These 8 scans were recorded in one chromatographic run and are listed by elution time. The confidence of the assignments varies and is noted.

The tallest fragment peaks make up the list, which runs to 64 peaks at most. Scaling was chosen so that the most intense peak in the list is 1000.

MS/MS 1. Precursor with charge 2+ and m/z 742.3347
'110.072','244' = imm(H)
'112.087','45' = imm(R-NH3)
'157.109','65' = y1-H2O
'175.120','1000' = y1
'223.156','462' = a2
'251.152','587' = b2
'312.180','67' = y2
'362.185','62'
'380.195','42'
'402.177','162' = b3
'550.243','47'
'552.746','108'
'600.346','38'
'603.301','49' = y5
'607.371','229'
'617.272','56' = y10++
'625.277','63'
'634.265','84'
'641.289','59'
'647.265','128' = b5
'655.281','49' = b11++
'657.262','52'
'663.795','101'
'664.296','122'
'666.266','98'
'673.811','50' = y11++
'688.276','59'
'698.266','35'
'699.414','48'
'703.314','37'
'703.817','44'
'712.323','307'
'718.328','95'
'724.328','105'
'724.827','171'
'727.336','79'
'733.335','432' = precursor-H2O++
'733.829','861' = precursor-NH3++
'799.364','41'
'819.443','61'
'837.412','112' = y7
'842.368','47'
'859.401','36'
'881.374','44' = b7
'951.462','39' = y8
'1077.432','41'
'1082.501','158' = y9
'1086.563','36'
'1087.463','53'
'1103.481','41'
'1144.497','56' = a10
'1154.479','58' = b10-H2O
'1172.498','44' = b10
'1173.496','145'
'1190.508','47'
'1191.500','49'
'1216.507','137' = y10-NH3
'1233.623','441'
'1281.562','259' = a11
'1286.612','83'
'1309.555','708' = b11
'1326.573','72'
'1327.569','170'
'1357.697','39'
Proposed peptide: HLEMNPHFGSHR and a sodium ion in place of a proton (+21.982 Da), position not fixed by the fragments (0.90)
Precursor neutral mass: 1482.655 Da

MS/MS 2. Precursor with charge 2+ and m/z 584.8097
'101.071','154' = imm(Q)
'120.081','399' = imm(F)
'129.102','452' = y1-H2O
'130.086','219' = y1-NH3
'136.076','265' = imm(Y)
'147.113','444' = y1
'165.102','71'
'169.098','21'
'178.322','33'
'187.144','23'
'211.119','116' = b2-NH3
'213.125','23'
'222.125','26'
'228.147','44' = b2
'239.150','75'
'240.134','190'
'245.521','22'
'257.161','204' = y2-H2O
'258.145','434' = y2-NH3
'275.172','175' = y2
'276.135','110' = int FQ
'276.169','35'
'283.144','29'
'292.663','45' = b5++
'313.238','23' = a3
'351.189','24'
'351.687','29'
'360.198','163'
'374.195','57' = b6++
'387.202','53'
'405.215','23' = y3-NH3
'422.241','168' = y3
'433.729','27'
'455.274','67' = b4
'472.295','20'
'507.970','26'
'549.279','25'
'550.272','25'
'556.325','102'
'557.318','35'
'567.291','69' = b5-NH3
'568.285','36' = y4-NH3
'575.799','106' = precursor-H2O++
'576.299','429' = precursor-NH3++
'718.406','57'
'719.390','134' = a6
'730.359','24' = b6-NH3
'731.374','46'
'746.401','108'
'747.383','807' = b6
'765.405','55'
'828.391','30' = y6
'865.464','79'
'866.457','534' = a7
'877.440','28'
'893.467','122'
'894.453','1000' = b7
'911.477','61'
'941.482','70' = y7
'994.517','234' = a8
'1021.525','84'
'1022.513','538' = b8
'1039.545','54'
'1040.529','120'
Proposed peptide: ARLNQ(+0.98)YFQK (0.95)
Molecular formula: C53H81N15O15; Precursor neutral mass: 1167.605 Da

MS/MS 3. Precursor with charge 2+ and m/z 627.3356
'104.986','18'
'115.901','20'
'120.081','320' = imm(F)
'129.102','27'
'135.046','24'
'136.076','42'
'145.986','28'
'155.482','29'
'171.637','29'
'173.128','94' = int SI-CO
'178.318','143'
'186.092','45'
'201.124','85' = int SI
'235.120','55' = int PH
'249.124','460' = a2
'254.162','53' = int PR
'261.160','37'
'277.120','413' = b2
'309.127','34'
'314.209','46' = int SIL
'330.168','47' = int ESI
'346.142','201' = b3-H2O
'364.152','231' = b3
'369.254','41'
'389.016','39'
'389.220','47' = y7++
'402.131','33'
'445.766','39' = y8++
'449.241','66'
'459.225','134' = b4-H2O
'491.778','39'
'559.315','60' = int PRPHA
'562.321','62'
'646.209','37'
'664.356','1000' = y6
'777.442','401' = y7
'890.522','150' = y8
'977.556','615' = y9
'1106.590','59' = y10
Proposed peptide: FESILPRPHAS (0.99)
Molecular formula: C57H88N16O16; Precursor neutral mass: 1252.657 Da

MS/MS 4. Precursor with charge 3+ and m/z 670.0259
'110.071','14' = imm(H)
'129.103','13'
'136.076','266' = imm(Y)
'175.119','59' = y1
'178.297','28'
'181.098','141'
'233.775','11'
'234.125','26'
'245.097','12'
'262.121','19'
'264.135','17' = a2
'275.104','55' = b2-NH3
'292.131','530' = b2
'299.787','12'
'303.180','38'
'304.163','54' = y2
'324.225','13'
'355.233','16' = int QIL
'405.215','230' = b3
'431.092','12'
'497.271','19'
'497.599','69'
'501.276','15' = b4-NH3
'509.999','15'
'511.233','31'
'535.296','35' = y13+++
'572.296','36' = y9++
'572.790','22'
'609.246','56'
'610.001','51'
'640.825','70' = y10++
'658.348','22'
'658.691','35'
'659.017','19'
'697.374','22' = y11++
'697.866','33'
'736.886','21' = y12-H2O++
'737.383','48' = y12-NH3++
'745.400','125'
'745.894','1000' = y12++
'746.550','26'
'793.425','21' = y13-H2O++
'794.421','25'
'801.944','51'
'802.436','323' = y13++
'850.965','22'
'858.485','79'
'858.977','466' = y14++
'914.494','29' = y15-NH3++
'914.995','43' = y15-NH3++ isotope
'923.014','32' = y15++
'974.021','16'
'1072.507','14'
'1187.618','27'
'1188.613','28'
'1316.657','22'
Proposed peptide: YQILPLHSQIPREEQ(+0.98)R (0.60); alternatively YQILPLHSQ(+0.98)IPREEQR (0.35)
Positional isomers that this scan does not fully resolve.
Precursor neutral mass: 2007.056 Da

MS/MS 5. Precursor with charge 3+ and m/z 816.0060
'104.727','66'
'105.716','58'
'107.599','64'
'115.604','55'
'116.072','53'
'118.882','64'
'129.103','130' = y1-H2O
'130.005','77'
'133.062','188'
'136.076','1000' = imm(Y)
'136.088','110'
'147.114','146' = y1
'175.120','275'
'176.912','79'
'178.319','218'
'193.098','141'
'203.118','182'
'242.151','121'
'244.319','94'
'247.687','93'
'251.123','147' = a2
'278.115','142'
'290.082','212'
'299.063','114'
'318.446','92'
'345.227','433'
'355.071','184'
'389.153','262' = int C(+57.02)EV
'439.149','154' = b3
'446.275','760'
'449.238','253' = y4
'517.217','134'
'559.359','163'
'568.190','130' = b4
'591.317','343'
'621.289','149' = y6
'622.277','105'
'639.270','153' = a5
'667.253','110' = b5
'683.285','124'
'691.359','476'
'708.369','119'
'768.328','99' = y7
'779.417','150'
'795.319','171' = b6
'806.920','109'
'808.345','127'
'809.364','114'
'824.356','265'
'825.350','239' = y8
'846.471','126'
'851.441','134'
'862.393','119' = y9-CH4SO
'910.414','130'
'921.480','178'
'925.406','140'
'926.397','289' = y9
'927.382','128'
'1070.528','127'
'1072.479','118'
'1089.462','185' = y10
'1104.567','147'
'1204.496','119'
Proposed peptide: FMC(+57.02)EVQVEGYNYTGM(+15.99)GN(+0.98)STNK (0.90); alternatively FMC(+57.02)EVQVEGYNYTGM(+15.99)GNSTN(+0.98)K (0.05)
Positional isomers that this scan does not fully resolve.
Molecular formula: C102H152N26O38S3; Precursor neutral mass: 2444.996 Da

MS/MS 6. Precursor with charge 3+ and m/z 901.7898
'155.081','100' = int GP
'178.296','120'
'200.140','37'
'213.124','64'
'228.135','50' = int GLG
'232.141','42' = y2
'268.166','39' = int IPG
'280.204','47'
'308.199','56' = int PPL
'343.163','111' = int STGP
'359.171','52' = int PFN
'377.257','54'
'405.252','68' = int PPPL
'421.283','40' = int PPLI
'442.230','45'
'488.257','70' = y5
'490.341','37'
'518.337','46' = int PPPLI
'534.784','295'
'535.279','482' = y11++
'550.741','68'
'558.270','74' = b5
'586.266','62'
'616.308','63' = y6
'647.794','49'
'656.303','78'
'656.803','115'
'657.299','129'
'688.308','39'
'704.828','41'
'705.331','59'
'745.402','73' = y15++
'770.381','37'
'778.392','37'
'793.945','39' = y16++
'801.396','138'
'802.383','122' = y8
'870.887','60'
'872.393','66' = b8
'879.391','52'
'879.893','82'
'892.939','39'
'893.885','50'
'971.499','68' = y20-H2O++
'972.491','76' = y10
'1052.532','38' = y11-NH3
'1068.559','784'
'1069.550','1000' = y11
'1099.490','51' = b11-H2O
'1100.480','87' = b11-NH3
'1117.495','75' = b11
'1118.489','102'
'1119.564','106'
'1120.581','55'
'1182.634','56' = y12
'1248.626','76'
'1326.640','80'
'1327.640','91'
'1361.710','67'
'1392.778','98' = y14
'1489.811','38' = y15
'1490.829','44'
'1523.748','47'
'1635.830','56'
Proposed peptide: APFNQEGQSTGPPPLIPGLGQ(+0.98)QGAQGR (0.75); alternatively APFNQEGQSTGPPPLIPGLGQQ(+0.98)GAQGR (0.10)
Positional isomers that this scan does not fully resolve.
Precursor neutral mass: 2702.348 Da

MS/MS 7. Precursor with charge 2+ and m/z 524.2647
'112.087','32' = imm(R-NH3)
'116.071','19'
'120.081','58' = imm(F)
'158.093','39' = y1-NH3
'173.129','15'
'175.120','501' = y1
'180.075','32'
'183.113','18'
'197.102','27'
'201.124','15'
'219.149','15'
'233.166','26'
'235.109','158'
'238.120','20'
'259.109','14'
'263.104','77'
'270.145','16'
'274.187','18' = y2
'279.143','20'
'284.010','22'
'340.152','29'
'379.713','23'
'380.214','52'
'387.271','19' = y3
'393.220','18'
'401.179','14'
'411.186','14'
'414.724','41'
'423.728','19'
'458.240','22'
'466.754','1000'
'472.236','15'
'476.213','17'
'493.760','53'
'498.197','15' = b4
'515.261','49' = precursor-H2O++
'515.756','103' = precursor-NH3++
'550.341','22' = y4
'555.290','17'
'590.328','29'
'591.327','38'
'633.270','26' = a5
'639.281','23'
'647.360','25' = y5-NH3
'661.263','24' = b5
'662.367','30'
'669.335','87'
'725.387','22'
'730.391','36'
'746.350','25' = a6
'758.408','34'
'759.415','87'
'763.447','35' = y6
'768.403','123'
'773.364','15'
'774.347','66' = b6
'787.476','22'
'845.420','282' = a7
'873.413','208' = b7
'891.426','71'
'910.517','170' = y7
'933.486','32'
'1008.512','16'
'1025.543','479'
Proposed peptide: DFVNYLVR plus a sodium ion in place of a proton (+21.982 Da), site not determined (0.90)
Precursor neutral mass: 1046.515 Da

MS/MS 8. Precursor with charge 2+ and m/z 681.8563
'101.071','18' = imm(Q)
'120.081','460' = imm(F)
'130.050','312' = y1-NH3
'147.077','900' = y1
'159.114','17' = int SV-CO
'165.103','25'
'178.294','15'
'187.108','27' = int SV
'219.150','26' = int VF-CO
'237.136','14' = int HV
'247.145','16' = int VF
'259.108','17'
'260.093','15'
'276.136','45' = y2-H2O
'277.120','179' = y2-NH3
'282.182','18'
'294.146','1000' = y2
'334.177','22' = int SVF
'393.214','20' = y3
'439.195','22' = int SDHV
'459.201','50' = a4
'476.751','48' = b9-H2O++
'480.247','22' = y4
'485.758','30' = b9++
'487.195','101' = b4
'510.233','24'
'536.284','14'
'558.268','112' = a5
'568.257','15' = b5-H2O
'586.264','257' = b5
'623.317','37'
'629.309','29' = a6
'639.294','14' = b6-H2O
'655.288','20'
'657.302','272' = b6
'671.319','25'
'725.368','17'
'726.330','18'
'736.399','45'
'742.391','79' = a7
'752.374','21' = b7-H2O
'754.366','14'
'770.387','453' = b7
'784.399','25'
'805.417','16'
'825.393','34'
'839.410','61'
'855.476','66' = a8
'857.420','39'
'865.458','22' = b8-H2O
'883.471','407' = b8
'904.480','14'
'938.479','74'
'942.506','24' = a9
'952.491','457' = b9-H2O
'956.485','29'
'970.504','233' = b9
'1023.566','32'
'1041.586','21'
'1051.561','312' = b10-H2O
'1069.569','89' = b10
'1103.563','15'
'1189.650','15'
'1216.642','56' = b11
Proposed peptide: FSDHVALLSVFQ (0.99)
Molecular formula: C64H95N15O18; Precursor neutral mass: 1361.698 Da

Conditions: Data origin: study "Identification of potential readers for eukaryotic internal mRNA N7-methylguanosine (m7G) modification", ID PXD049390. Material from Homo sapiens was analysed. Conditions of this sample: strain: HepG2; material: cell lysate; extract: biotinylated RNA probe streptavidin pull-down; fraction: gel band 02. Proteolysis: trypsin. The mass spectrometer was Orbitrap Fusion Lumos.